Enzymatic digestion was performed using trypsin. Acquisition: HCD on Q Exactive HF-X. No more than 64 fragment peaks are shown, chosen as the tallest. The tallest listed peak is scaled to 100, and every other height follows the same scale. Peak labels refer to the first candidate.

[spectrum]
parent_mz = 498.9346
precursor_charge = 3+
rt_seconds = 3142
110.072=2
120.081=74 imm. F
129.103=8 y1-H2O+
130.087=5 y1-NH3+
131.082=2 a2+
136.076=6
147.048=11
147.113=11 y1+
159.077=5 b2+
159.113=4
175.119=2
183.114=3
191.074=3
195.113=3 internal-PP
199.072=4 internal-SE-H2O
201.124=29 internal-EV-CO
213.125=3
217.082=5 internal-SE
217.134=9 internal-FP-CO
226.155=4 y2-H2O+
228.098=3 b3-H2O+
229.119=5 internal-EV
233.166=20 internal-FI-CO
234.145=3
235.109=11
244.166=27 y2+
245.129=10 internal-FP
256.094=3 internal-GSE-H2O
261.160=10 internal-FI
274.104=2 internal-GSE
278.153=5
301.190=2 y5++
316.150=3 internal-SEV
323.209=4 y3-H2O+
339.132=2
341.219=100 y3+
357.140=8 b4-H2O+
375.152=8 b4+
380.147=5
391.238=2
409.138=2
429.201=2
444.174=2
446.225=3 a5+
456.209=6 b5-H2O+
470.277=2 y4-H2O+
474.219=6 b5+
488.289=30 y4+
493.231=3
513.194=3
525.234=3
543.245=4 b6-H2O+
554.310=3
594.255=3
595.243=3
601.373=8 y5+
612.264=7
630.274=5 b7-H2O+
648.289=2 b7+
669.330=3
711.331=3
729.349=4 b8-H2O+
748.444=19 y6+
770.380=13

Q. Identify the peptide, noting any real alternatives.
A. TGSEVSSVFIFPPK (0.99)

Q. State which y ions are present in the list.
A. y1, y2, y3, y4, y5 and y6.

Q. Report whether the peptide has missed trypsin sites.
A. No missed cleavages.

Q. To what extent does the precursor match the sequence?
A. m/z calculated: 498.9328. Resulting error: +3.6 ppm.

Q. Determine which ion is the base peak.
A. The annotation at m/z 341.219 is y3+, which stands for the last 3 residues (PPK), charge 1+.